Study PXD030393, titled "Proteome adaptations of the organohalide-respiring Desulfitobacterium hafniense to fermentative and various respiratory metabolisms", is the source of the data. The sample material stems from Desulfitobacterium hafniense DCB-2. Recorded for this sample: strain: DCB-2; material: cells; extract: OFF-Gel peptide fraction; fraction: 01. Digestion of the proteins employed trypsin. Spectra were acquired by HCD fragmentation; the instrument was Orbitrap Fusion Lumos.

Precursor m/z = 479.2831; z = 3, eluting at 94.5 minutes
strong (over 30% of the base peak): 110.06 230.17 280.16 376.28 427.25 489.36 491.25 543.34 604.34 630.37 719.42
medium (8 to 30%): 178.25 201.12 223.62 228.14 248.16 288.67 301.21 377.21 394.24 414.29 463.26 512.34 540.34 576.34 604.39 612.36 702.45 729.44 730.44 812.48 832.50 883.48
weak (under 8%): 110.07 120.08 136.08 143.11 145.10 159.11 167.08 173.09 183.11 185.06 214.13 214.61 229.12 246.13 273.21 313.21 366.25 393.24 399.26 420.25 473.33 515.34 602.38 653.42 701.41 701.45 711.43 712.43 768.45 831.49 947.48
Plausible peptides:
* [+229.1629]-M[+15.9949]NILDDLK[+229.1629] - 0.99
PTMs: a TMT 6/10/11-plex tag on the N-terminus, oxidation on M1 and a TMT 6/10/11-plex tag on K8
Intensity explained: 51%
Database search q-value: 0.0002
Protein's organism: Desulfitobacterium hafniense
Peak assignments: 230.17 intact tag, 376.28 y1, 377.21 b1, 427.25 b2-CH4SO, 463.26 a2, 489.36 y2, 491.25 b2, 540.34 b3-CH4SO, 576.34 a3, 604.34 b3, 604.39 y3, 653.42 b4-CH4SO, 701.41 y4-H2O, 719.42 y4, 768.45 b5-CH4SO, 832.50 y5, 883.48 b6-CH4SO, 947.48 b6